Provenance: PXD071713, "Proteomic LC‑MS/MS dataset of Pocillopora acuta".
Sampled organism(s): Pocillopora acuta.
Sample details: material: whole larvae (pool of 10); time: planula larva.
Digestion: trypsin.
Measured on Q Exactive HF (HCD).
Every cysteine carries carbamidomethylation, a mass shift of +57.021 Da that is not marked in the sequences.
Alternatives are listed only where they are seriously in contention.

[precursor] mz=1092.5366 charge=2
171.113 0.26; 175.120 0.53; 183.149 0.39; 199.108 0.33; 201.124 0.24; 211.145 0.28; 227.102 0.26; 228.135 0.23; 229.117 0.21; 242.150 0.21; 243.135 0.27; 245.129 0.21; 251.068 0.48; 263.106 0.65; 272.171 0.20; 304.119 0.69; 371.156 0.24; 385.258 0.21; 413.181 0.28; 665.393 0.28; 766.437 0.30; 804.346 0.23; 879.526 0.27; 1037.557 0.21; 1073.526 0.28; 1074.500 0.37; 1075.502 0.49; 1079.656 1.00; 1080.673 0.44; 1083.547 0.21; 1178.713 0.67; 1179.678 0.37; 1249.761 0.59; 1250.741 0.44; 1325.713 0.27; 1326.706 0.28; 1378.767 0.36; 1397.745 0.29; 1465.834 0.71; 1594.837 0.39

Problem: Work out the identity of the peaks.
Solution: y_1 +R at 175.120, y_5 at 665.393, y_6 +T at 766.437, y_7 +L at 879.526, y_9 +SL at 1079.656, y_10 +V at 1178.713, y_11 +A at 1249.761, y_12 +E at 1378.767, y_13 +S at 1465.834, y_14 +E at 1594.837, precursor-H2O++ at 1083.547

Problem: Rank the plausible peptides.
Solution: GSDDSQESEAVSLLTYLLTR [very high, 99%]

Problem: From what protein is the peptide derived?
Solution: DAGKc domain-containing protein (pdam_00004959, A0A3M6UVJ5, Pocillopora damicornis), residues 789 to 808; the same sequence is also encoded elsewhere (other genes: 1).

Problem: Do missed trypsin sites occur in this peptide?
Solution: No missed sites.

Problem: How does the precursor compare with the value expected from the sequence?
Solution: The m/z should be 1092.5370 in theory, so the error is -0.3 ppm.

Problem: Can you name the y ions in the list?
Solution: y1, y5, y6, y7, y9, y10, y11, y12, y13 and y14.